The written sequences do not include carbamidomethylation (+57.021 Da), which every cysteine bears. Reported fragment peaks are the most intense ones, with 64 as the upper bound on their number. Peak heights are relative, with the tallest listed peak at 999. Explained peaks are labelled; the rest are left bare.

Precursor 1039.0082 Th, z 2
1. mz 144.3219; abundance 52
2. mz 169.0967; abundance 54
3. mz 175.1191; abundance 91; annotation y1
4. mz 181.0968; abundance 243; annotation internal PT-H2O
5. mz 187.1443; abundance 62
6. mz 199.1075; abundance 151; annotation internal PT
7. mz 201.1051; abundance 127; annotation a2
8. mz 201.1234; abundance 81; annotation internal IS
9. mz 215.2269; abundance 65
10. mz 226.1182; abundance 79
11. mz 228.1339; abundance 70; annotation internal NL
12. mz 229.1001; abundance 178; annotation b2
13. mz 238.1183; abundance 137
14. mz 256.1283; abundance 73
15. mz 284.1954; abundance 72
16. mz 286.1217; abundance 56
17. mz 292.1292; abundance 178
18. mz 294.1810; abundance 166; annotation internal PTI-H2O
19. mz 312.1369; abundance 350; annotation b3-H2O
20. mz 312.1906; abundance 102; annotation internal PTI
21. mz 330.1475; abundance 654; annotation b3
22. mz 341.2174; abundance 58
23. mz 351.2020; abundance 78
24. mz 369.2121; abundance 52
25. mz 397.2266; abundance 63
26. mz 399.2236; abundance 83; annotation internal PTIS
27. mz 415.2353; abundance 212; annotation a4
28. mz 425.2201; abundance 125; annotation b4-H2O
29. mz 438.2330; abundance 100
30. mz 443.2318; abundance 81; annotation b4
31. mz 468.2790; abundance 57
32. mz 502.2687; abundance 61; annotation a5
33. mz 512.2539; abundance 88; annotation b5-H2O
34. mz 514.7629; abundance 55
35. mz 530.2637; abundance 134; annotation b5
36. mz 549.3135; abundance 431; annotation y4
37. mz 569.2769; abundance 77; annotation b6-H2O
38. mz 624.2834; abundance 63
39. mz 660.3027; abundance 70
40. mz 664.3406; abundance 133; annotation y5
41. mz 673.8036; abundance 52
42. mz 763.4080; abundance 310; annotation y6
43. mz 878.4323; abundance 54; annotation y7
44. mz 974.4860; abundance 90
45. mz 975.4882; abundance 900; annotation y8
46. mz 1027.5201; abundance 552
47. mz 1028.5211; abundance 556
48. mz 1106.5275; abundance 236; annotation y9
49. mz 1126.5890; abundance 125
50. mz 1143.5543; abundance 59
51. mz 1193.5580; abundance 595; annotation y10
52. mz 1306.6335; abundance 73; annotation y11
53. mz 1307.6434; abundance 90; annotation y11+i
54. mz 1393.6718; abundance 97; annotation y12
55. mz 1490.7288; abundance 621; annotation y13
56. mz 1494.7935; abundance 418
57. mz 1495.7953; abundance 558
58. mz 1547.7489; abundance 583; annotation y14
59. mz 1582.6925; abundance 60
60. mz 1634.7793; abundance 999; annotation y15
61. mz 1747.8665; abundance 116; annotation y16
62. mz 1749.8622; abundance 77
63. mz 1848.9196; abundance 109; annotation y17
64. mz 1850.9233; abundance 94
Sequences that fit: {"MPTISGPSLSMPDVDFNLR": "99%"}
Modified residues: none | Calculated monoisotopic mass: 2076.0020 Da | Bond coverage: 15 of 18 | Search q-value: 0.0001 | Protein match: AHNAK nucleoprotein (AHNAK, A0A671VWS5) | Neutral mass: 2076.002 Da

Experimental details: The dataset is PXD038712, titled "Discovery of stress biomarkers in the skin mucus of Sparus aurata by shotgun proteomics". The specimen is from Sparus aurata. The peptides result from digestion with trypsin. The peptides were measured on Q Exactive.